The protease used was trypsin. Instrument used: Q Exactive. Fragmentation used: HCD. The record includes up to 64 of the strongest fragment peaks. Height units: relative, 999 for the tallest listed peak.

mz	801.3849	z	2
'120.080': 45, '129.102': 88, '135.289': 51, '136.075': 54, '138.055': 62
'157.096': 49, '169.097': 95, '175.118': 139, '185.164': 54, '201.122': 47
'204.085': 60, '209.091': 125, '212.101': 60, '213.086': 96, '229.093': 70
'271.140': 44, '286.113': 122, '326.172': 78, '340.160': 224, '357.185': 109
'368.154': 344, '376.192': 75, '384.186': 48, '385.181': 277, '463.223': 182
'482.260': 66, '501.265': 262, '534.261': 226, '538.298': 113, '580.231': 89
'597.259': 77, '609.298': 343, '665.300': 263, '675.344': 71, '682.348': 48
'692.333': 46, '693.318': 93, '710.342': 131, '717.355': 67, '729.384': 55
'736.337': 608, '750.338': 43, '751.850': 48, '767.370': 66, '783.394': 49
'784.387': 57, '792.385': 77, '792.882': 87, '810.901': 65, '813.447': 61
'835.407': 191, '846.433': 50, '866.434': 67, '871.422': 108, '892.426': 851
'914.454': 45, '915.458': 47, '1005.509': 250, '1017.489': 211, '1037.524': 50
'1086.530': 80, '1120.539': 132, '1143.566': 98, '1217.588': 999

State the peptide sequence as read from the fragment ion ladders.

The neutral mass of the precursor (m/z 801.3849, 2+) is 1600.755 Da.

y-ion series, C-terminus onward, starting at 19.018 (water plus a proton):
y1 175.118: +156.100 = R
y3 376.192: +201.074 = a gap (could be N + S, in either order)
y4 463.223: +87.031 = S
y5 534.261: +71.038 = A
y6 665.300: +131.039 = M
y7 736.337: +71.037 = A
y8 835.407: +99.070 = V
y9 892.426: +57.019 = G
y10 1005.509: +113.083 = L/I
y11 1120.539: +115.030 = D
y12 1217.588: +97.049 = P
From the final y ion to the whole peptide (MH+): 384.17 = unidentified residues

The b series goes from the N-terminus, and its starting value is a proton (1.007):
b? 157.096: +156.089 = a gap (could be R, or G + V, in either order)
b? 271.140: +114.044 = a mass that would fit N, or G + G
b? 385.181: +114.041 = N
b? 597.259: +212.078 = a gap (could be D + P, in either order)
b? 710.342: +113.083 = L/I
b? 767.370: +57.028 = G
b? 866.434: +99.064 = V

Partial sequence: [gap 156.089][gap 114.044]NPDLGVAMAS[gap 201.074]R. L = Leu or Ile.

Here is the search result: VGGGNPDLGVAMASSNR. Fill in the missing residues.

Gap 156.089 -> VG (156.090)
Gap 114.044 -> GG (114.043)
Gap 201.074 -> SN (201.075)
The whole peptide comes to 1600.763 Da, against 1600.755 measured.

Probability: 0.99
Fragment assignments: a_2 at 129.102 | b_2 at 157.096 | y_1 at 175.118 | int NP at 212.101 | int PD at 213.086 | int GGN at 229.093 | b_4 at 271.140 | int GGGN at 286.113 | int PDL at 326.172 | a_5 at 357.185 | b_5-NH3 at 368.154 | y_3 at 376.192 | b_5 at 385.181 | y_4 at 463.223 | int PDLGV at 482.260 | y_5 at 534.261 | b_7-NH3 at 580.231 | b_7 at 597.259 | y_12^2+ at 609.298 | y_6 at 665.300 | a_8 at 682.348 | b_8-H2O at 692.333 | b_8-NH3 at 693.318 | b_8 at 710.342 | y_7 at 736.337 | b_9-NH3 at 750.338 | y_16^2+ at 751.850 | b_9 at 767.370 | parent-H2O^2+ at 792.385 | parent-H2O^2+ M+1 at 792.882 | y_8 at 835.407 | b_10 at 866.434 | y_9 at 892.426 | y_10 at 1005.509 | y_11 at 1120.539 | y_12 at 1217.588